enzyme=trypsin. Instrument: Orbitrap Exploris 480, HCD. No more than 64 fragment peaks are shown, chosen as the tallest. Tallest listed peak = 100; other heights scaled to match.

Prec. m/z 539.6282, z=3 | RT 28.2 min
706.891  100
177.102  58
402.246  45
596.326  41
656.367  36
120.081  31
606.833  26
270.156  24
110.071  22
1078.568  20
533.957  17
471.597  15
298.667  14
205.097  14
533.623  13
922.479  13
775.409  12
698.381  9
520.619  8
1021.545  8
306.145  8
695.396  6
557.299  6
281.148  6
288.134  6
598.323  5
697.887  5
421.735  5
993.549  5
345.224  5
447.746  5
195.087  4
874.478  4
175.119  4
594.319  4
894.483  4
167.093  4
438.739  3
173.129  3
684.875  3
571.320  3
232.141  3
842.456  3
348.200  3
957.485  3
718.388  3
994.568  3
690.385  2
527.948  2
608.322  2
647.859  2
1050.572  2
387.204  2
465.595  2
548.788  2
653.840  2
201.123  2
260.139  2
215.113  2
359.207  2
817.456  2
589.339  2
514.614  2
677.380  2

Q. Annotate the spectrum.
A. 110.071 [imm(H)]; 120.081 [imm(F)]; 167.093 [internal GH-CO]; 173.129 [internal TV-CO]; 175.119 [y1]; 177.102 [a2]; 195.087 [internal GH]; 201.123 [internal TV]; 205.097 [b2]; 215.113 [y2-NH3]; 232.141 [y2]; 270.156 [y5++]; 288.134 [b3-H2O]; 298.667 [y6++]; 306.145 [b3]; 345.224 [y3]; 348.200 [y7++]; 387.204 [b4-H2O]; 402.246 [y4]; 421.735 [y8++]; 471.597 [y13+++]; 520.619 [y14+++]; 533.623 [parent-H2O+++]; 533.957 [parent-NH3+++]; 548.788 [y10-NH3++]; 557.299 [y10++]; 596.326 [y6]; 598.323 [y11-NH3++]; 606.833 [y11++]; 608.322 [b11++]; 647.859 [y12-NH3++]; 656.367 [y12++]; 695.396 [y7]; 697.887 [y13-H2O++]; 698.381 [y13-NH3++]; 706.891 [y13++]; 775.409 [b7]; 842.456 [y8]; 894.483 [a8]; 922.479 [b8]; 957.485 [y9]; 993.549 [a9]; 1021.545 [b9]; 1050.572 [a10]; 1078.568 [b10]

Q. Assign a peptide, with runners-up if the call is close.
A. GFTVVRDFVGHGIGR
Estimated probability: 0.99